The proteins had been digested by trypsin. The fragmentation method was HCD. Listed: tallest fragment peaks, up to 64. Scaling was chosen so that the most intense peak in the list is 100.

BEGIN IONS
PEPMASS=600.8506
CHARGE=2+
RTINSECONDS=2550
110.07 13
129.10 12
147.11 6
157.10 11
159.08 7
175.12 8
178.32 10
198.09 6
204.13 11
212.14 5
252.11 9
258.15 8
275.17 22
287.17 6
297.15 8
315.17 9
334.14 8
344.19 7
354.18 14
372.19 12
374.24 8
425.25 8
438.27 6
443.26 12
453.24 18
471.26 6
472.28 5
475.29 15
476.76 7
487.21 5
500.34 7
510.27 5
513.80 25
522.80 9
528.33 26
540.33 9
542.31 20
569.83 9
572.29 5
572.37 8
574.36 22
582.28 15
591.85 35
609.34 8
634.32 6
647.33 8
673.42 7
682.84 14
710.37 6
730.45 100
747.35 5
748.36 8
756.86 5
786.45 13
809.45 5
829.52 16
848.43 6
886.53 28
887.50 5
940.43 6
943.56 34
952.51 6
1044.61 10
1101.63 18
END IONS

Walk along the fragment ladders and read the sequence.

Precursor m/z = 600.8506, charge = 2+, neutral mass = 1199.687 Da.

y series, C-terminal residue first, counted from water plus a proton (19.018):
y1 147.11: +128.09 = K
y2 204.13: +57.02 = G
y3 275.17: +71.04 = A
y4 374.24: +99.07 = V
y5 475.29: +101.05 = T
y6 574.36: +99.07 = V
y7 673.42: +99.06 = V
y8 730.45: +57.03 = G
y9 829.52: +99.07 = V
y10 886.53: +57.01 = G
y11 943.56: +57.03 = G
y12 1044.61: +101.05 = T
y13 1101.63: +57.02 = G
Taking the last y ion from MH+ leaves 99.06 = V

b series, N-terminal residue first, counted from a proton (1.007):
b 157.10: +156.09 = a gap that fits R, or G + V (order open)
b 258.15: +101.05 = T
b 315.17: +57.02 = G
b 372.19: +57.02 = G
b 471.26: +99.07 = V

The matching sequence is VGTGGVGVVTVAGK, which has a calculated mass of 1199.687 Da.

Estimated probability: 0.99
Peak annotations:
| m/z | ion |
|---|---|
| 129.10 | a2 |
| 147.11 | y1 |
| 157.10 | b2 |
| 159.08 | GT internal |
| 204.13 | y2 |
| 258.15 | b3 |
| 275.17 | y3 |
| 287.17 | a4 |
| 297.15 | b4-H2O |
| 315.17 | b4 |
| 344.19 | a5 |
| 354.18 | b5-H2O |
| 372.19 | b5 |
| 374.24 | y4 |
| 443.26 | a6 |
| 453.24 | b6-H2O |
| 471.26 | b6 |
| 472.28 | y11++ |
| 475.29 | y5 |
| 510.27 | b7-H2O |
| 513.80 | y12-H2O++ |
| 522.80 | y12++ |
| 542.31 | y13-H2O++ |
| 574.36 | y6 |
| 591.85 | parent-H2O++ |
| 609.34 | b8-H2O |
| 673.42 | y7 |
| 730.45 | y8 |
| 809.45 | b10-H2O |
| 829.52 | y9 |
| 886.53 | y10 |
| 943.56 | y11 |
| 1044.61 | y12 |
| 1101.63 | y13 |